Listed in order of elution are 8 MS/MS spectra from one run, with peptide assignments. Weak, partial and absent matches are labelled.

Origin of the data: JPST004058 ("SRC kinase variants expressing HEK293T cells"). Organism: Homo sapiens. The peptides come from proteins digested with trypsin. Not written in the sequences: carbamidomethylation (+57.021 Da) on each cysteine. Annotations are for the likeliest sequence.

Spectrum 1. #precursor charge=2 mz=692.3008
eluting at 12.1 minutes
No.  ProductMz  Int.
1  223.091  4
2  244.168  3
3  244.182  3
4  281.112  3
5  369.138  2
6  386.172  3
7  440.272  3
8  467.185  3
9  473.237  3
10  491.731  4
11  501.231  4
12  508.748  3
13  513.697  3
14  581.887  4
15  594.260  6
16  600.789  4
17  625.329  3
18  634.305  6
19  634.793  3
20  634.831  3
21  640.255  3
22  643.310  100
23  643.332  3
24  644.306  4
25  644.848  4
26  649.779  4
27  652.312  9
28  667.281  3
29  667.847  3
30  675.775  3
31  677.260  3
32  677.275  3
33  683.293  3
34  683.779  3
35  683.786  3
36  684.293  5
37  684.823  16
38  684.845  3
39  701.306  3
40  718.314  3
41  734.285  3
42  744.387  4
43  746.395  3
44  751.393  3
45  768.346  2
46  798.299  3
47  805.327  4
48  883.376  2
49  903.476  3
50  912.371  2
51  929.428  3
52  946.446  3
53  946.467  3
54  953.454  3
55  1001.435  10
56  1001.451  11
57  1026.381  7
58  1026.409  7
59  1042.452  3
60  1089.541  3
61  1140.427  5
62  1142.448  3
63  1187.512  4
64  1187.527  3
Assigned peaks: -
Call: none found
Observed mass: 1382.587 Da

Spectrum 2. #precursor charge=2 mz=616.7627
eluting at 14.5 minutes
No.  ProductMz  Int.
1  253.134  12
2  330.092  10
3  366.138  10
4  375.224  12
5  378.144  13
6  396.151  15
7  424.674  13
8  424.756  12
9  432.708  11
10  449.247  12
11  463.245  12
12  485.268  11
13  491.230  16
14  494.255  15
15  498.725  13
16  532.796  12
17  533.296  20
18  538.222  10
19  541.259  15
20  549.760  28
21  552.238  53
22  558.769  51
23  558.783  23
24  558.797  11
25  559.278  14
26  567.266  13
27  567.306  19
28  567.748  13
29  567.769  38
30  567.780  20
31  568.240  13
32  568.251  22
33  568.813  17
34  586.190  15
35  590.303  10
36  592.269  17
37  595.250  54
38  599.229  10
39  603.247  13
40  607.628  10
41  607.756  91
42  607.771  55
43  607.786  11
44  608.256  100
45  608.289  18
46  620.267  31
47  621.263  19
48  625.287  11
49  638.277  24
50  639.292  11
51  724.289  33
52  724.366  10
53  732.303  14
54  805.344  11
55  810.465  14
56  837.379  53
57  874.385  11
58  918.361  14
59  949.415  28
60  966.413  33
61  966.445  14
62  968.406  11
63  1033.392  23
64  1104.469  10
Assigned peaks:
y(5) 595.250
y(6) 724.289
y(7) 837.379
y(8) 966.413
y(9)^2 552.238
b(3) 396.151
b(5) 638.277
b(3)-H2O 378.144
b(4)-H2O 491.230
b(5)-H2O 620.267
p-H3PO4^2 567.780
p-H2O^2 607.756
p-NH3^2 608.256
Call: EHELEPSS(ph)PK
ID confidence: 70%
Other contenders: EHELEPS(ph)SPK, probability 25%
The peaks do not settle the modification site.
Species: Homo sapiens | Observed mass: 1231.511 Da

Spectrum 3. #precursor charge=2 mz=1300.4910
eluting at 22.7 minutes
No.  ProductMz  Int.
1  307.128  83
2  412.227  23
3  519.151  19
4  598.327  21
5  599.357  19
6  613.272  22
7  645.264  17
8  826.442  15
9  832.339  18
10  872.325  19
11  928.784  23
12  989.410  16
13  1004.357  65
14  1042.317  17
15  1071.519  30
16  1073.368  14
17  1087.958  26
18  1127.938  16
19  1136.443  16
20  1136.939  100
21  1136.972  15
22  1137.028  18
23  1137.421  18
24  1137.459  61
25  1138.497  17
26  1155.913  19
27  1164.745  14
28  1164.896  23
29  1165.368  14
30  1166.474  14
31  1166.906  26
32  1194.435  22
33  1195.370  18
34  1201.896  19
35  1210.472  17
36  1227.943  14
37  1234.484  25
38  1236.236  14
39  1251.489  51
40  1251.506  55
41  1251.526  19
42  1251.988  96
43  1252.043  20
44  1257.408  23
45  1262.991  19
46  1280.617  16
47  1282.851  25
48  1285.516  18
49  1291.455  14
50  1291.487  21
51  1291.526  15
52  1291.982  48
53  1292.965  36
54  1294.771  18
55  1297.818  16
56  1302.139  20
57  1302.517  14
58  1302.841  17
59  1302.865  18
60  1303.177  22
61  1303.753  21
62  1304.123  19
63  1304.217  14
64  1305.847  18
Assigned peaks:
y(3) 412.227
y(5) 598.327
y(7) 826.442
b(5) 645.264
b(8) 1004.357
b(9)-H3PO4 1073.368
p-H3PO4^2 1251.489
p-H3PO4^2+i 1251.988
Call: LQNCEDEDS(ph)DEDDELDSVQHK
ID confidence: 50%
Observed mass: 2598.967 Da

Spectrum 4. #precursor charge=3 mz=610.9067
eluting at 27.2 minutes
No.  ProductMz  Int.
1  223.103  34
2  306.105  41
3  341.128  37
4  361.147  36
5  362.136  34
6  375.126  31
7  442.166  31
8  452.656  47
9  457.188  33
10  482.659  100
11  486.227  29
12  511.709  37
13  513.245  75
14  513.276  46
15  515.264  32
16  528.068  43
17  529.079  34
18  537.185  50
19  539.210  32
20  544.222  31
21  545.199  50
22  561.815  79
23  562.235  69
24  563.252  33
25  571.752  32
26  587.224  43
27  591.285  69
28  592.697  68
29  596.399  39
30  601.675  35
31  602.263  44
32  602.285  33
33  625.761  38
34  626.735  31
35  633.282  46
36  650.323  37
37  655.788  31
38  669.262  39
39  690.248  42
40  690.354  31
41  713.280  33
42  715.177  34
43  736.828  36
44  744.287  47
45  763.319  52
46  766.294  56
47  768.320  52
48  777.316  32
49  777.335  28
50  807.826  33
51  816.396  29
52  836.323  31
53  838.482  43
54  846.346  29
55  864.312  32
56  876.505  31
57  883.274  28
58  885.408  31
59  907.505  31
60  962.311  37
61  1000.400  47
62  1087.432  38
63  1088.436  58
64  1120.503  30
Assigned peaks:
y(6) 766.294
y(7)^2 457.188
y(8) 1000.400
y(9) 1087.432
y(9)^2 544.222
y(10)^2 625.761
y(11)^2 669.262
b(6) 744.287
Call: ENYSSYSSFSS(ph)PHMK
ID confidence: 40%
Other contenders: ENYSSYSSFS(ph)SPHMK, probability 10%
The peaks do not settle the modification site.
Observed mass: 1829.698 Da

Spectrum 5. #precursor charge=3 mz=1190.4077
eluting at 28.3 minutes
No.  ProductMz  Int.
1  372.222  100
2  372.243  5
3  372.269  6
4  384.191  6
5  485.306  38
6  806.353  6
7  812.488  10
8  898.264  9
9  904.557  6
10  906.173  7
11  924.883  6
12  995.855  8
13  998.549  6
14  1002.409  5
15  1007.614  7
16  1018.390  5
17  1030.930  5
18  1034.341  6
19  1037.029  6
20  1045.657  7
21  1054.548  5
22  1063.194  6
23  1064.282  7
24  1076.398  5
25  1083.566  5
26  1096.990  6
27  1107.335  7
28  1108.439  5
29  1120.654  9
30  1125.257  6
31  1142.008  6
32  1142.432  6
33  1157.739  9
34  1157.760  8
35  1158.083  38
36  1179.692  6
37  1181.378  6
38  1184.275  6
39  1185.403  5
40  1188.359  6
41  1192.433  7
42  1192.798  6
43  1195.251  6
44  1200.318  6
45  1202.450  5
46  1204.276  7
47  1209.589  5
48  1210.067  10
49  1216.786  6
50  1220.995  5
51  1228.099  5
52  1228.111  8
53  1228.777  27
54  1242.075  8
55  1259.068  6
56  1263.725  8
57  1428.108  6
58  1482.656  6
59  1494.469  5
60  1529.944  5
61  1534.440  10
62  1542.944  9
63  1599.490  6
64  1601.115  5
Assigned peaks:
y(3) 372.222
y(4) 485.306
y(7) 812.488
y(9) 998.549
y(18)^2 1076.398
b(7) 898.264
p-H3PO4^3 1157.739
Call: EVEEDS(ph)EDEEM(ox)SEDEEDDS(ph)S(ph)GEEVVIPQK
ID confidence: 20%
Other contenders: EVEEDS(ph)EDEEM(ox)S(ph)EDEEDDS(ph)SGEEVVIPQK, probability 15%; EVEEDS(ph)EDEEM(ox)S(ph)EDEEDDSS(ph)GEEVVIPQK, probability 15%
The peaks do not settle the modification site.
Observed mass: 3568.201 Da

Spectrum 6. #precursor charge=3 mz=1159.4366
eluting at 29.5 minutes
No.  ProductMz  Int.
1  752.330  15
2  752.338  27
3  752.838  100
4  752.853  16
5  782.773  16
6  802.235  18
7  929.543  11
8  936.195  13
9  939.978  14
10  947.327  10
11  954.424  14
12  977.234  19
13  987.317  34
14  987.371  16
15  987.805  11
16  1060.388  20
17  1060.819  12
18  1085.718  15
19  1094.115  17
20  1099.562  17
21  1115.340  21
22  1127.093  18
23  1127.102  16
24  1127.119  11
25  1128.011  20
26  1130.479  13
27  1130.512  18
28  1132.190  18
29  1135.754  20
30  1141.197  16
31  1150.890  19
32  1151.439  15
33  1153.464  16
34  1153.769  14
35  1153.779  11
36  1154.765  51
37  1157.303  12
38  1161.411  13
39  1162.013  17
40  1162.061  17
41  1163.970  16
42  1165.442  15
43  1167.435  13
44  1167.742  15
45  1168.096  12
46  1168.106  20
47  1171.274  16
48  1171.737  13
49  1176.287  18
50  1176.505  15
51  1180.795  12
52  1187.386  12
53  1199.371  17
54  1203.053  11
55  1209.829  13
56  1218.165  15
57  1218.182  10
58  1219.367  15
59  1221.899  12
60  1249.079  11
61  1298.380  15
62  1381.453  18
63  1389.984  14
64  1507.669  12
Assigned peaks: -
Call: no reliable match
Observed mass: 3475.288 Da

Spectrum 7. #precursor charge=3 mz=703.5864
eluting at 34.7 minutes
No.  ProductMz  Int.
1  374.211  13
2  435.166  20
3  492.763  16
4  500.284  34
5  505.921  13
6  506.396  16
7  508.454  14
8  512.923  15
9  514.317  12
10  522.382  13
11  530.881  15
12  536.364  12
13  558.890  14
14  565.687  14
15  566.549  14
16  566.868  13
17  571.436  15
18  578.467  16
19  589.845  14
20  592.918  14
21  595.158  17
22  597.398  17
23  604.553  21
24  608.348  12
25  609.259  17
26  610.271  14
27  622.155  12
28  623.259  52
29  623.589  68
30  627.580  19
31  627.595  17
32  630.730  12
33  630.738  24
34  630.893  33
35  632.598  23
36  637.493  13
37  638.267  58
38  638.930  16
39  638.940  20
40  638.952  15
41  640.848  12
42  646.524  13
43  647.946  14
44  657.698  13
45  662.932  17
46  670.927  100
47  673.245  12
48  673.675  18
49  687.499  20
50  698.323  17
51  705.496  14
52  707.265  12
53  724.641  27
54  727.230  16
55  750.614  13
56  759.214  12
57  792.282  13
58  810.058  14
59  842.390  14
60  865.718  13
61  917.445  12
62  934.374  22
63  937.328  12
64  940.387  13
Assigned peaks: -
Call: not identified
Observed mass: 2107.737 Da

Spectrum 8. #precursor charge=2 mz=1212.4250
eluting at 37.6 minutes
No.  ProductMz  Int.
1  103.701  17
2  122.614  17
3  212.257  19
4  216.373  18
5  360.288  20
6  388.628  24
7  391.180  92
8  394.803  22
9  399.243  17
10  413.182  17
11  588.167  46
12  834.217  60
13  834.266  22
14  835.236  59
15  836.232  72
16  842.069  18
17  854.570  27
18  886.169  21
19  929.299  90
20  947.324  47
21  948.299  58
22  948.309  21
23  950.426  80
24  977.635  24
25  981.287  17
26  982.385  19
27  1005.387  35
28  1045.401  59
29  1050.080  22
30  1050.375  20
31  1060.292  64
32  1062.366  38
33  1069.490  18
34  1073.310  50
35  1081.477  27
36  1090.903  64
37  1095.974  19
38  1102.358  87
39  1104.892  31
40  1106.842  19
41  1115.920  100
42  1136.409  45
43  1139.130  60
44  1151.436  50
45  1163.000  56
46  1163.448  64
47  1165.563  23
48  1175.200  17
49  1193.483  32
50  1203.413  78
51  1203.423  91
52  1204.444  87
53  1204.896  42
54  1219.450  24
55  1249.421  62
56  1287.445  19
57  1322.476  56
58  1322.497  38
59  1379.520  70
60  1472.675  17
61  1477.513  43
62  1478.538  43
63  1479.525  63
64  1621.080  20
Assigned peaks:
y(3) 391.180
y(9) 1102.358
y(10) 1249.421
y(12) 1477.513
b(7) 834.217
b(8) 947.324
b(11) 1322.497
b(12) 1379.520
y(10)-H3PO4 1151.436
b(8)-H2O 929.299
p-H3PO4^2 1163.448
p-H2O^2 1203.423
Call: EDDEDDDIDLFGS(ph)DNEEEDK
ID confidence: 45%
Observed mass: 2422.835 Da